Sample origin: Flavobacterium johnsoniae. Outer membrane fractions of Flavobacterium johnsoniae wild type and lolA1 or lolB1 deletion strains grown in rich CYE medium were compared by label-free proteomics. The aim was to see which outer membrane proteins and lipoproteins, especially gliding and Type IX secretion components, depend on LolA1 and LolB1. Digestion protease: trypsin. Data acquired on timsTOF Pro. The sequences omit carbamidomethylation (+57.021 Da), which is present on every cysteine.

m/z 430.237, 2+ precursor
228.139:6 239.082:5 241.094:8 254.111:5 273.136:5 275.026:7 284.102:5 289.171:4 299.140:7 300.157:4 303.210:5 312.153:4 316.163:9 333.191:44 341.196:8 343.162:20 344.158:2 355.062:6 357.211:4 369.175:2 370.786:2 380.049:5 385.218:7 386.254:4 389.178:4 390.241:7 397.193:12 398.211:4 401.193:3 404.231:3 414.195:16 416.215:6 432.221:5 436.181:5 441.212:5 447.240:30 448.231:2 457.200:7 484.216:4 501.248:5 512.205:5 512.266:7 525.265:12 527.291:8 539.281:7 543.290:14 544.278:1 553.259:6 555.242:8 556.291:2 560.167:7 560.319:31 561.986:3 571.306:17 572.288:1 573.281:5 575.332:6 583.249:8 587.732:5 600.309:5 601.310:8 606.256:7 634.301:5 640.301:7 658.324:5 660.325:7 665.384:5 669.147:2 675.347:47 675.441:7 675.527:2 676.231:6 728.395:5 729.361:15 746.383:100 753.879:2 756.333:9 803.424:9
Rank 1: LADLNWK
Certainty: 99%
Chemical formula: C40H62N10O11
Calculated mass: 858.4600 Da
Protein match: UPF0246 protein Fjoh_4905 (Fjoh_4905, A5FA67)
Neutral mass: 858.459 Da
Order not shown by the fragments: W6-K7
Peak annotations: 300.157 -> b3, 316.163 -> y2-NH3, 333.191 -> y2, 343.162 -> internal DLN, 447.240 -> y3, 527.291 -> b5, 543.290 -> y4-NH3, 560.319 -> y4, 658.324 -> y5-NH3, 675.347 -> y5, 729.361 -> y6-NH3, 746.383 -> y6